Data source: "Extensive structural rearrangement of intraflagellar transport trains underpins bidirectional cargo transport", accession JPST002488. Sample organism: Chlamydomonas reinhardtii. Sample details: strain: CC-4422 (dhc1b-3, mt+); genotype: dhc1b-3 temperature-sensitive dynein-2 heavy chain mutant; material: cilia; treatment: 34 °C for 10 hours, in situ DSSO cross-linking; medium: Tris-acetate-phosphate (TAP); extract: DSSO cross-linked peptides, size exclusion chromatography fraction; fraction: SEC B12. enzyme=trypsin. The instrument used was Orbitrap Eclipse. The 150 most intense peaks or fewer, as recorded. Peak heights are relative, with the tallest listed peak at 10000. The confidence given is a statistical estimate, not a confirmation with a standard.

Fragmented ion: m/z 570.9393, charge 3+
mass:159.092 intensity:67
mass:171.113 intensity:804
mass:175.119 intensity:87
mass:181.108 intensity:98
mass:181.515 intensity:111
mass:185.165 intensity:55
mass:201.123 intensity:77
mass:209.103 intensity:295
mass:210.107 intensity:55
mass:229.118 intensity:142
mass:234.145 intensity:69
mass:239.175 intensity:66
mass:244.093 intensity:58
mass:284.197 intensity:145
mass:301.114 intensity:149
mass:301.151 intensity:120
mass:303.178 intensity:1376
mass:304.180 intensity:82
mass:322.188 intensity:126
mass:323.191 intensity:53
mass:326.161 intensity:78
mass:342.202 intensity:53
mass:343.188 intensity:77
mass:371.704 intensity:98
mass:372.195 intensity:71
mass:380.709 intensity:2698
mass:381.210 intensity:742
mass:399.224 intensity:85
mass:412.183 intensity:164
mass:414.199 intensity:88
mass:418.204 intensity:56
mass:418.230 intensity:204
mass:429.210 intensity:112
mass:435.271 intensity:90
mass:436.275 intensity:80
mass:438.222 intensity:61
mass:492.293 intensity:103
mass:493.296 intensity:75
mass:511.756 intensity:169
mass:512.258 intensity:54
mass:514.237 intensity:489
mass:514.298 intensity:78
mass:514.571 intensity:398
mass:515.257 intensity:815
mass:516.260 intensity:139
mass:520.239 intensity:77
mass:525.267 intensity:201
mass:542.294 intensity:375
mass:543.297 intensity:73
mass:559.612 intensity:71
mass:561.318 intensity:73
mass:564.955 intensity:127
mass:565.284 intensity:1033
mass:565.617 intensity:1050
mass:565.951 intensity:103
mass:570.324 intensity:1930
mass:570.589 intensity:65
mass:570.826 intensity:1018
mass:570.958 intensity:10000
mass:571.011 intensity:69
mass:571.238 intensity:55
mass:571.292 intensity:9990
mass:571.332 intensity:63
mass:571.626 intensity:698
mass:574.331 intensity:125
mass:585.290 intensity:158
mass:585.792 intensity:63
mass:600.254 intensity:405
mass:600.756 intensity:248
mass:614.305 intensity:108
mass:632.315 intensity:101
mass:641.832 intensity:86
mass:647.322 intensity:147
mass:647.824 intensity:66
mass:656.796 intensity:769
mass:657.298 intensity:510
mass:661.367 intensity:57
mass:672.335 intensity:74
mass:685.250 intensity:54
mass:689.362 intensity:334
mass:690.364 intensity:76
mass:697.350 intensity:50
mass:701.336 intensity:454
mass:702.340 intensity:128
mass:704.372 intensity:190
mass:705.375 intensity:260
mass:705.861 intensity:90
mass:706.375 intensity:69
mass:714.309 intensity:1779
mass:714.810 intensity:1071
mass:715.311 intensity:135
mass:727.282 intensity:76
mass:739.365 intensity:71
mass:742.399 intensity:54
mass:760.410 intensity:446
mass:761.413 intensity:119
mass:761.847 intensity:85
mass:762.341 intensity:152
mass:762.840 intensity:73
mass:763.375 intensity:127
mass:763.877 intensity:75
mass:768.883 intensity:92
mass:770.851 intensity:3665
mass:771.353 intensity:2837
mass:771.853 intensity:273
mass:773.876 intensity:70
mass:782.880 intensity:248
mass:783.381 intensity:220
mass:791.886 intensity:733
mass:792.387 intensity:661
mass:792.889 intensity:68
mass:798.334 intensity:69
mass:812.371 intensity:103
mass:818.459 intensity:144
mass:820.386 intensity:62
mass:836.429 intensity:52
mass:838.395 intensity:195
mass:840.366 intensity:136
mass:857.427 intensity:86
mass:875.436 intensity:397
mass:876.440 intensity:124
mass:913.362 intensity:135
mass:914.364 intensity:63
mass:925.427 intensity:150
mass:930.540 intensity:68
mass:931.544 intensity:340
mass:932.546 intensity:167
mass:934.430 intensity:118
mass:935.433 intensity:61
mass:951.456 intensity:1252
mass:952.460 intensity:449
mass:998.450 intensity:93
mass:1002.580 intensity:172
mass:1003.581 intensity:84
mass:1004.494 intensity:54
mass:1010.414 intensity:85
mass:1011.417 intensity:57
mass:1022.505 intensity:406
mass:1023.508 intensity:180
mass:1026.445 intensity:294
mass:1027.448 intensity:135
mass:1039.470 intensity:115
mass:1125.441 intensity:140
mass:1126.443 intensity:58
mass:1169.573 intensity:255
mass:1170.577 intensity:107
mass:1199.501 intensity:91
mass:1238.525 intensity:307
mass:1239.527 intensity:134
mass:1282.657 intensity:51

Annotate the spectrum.
y1 +R = 175.119; y2 +Q = 303.178; y3 +D = 418.204; y4 +P = 515.257; y5 +W = 701.336; y6 +H = 838.395; y7 +S = 925.427; y8 +N = 1039.470; y8^2 = 520.239; y9 +C(+57.02) = 1199.501; y9^2 = 600.254; y10^2 +L = 656.796; y11^2 +D = 714.309; y12^2 +L = 770.851; y12^3 = 514.237; y13^2 +V = 820.386; b2 +AV = 171.113; b3 +L = 284.197; b4 +D = 399.224; b6 +LC(+57.02) = 672.335; y12-H2O^2 = 761.847; y12-NH3^2 = 762.341; LD-CO internal = 201.123; LD internal = 229.118; DQ internal = 244.093; LDL internal = 342.202; immonium W = 159.092; y2+i = 304.180; y12^3+i = 514.571; y4+i = 516.260; y9^2+i = 600.756; y10^2+i = 657.298; y5+i = 702.340; y11^2+i = 714.810; y11^2+2i = 715.311; y12-NH3^2+i = 762.840; y12^2+i = 771.353; y12^2+2i = 771.853

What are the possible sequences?
AVLDLC(+57.02)NSHWPDQR - confident
Likely co-fragmented peptide: KGDQLFFDWRPSSK (3+), giving y2 = 234.145; b3 = 301.151; y4 = 418.230; b4 = 429.210; b5 = 542.294; y5 = 574.331; b6 = 689.362; y6 = 760.410; b7 = 836.429; y7 = 875.436; b8 = 951.456; y8 = 1022.505; y9 = 1169.573; y10 = 1282.657